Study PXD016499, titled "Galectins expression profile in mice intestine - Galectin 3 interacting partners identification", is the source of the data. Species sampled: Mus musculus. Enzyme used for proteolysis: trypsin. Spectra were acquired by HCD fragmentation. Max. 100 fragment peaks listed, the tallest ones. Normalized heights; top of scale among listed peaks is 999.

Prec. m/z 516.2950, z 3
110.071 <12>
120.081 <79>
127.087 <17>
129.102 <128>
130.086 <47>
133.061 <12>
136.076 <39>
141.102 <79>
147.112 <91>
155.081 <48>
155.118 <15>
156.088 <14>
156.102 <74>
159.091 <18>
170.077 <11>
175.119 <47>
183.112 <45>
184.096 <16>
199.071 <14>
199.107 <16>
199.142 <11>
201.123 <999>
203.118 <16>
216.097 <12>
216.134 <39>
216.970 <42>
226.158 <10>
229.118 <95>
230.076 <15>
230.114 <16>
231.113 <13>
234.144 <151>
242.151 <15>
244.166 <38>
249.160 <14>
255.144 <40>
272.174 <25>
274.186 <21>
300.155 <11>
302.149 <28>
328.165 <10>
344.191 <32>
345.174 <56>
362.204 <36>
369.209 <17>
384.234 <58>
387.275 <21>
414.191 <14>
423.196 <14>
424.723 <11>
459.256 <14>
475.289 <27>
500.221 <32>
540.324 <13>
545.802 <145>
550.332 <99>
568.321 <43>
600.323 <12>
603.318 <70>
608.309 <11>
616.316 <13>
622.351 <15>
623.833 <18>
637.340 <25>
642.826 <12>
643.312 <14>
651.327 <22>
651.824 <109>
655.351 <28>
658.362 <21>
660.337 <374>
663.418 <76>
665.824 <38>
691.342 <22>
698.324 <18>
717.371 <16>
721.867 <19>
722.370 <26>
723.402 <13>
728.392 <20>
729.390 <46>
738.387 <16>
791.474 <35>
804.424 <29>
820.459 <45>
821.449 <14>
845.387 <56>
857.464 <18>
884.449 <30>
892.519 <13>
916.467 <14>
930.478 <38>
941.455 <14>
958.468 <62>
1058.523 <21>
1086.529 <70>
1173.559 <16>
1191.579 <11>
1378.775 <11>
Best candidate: RAVGPSSTQLYLVR (0.90)
Mods: none
Precursor mass error: +0.3 ppm
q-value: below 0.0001
From protein: Cytoplasmic FMR1-interacting protein (Cyfip1, A0A0R4J119)
Precursor neutral mass: 1545.863 Da
Stretches of unproven order: R1-G4, P5-S6
Annotation:
  136.076 immonium Y
  175.119 y1
  274.186 y2
  384.234 b4
  387.275 y3
  540.324 a6
  550.332 y4
  568.321 b6
  637.340 b12^2+
  655.351 b7
  663.418 y5
  738.387 b8-18
  791.474 y6
  884.449 b9
  892.519 y7
Apparently also in the isolation window: DINDNRPTFLQSK (3+), giving y1 147.112, b2 229.118, y2 234.144, y3 362.204, y4 475.289, y5 622.351, y6 723.402, y7 820.459